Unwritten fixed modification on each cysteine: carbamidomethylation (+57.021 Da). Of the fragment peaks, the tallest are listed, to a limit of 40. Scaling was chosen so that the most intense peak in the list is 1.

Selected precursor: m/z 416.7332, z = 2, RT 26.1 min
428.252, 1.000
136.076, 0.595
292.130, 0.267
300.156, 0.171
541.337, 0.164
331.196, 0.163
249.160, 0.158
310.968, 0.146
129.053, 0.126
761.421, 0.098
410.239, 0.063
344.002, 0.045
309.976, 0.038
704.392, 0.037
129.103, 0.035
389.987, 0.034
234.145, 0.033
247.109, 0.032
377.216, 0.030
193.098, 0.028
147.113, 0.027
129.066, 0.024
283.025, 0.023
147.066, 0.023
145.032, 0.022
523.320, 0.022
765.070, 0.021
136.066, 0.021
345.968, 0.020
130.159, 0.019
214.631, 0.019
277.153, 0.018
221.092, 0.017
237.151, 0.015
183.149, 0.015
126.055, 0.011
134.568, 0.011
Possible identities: {"AGYIPPSK": "very high"}
PTMs: none
Elemental formula: C39H61N9O11
Mass error: +3.4 ppm
Bonds covered: 7 of 7
Protein match: PHD finger protein 23 (PHF23, Q9BUL5)
Observed mass: 831.452 Da
What each peak is: 147.113 (y1) | 234.145 (y2) | 331.196 (y3) | 428.252 (y4) | 214.631 (y4²⁺) | 541.337 (y5) | 704.392 (y6) | 761.421 (y7) | 129.066 (b2) | 292.130 (b3) | 129.103 (y1-H2O) | 410.239 (y4-H2O) | 523.320 (y5-H2O) | 193.098 (int GY-CO) | 221.092 (int GY) | 249.160 (int YI-CO) | 277.153 (int YI) | 136.076 (Y immonium)

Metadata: The origin of the sample is Homo sapiens. Fragmentation | HCD.